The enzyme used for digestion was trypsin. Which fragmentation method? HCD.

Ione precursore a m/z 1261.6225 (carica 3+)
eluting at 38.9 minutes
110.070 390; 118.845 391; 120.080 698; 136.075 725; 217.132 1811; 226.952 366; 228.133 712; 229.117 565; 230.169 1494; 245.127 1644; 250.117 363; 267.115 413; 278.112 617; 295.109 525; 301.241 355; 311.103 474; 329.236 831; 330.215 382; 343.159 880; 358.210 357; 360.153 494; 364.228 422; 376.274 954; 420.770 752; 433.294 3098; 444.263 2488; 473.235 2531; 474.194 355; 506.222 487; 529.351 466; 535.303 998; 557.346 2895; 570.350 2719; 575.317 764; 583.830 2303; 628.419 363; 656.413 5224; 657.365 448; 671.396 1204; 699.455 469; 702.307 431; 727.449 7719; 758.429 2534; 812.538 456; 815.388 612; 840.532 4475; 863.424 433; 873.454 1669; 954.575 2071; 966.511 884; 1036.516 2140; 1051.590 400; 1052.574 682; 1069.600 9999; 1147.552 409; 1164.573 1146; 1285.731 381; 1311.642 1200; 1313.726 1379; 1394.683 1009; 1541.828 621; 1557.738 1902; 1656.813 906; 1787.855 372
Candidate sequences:
  [TMT6plex]-VDIVAINDPFIDLNYM[Oxidation]VYMFQYDSTHGK[TMT6plex] - weak
  [TMT6plex]-VDIVAINDPFIDLNYMVYM[Oxidation]FQYDSTHGK[TMT6plex] - weak
Measured neutral mass: 3781.846 Da
Peak labels (top candidate):
110.070 → Imm-H
120.080 → Imm-F
136.075 → Imm-Y
217.132 → internal-PF-CO
228.133 → internal-IN
229.117 → internal-DI
230.169 → whole tag
245.127 → internal-PF
250.117 → internal-NY-CO
267.115 → internal-YM-CO
278.112 → internal-NY
295.109 → internal-YM
301.241 → a1
311.103 → internal-YM[Oxidation]
329.236 → b1
343.159 → internal-IND
358.210 → internal-PFI
360.153 → internal-DPF
376.274 → y1
433.294 → y2
444.263 → b2
473.235 → internal-DPFI
474.194 → internal-NDPF
506.222 → internal-DLNY
529.351 → a3
557.346 → b3
570.350 → y3
628.419 → a4
656.413 → b4
671.396 → y4
699.455 → a5
727.449 → b5
758.429 → y5
812.538 → a6
840.532 → b6
873.454 → y6
954.575 → b7
1036.516 → y7
1051.590 → b8-H2O
1052.574 → b8-NH3
1069.600 → b8
1147.552 → y8-NH3
1164.573 → y8
1285.731 → a10
1311.642 → y9
1313.726 → b10
1541.828 → b12
1787.855 → y13-CH4SO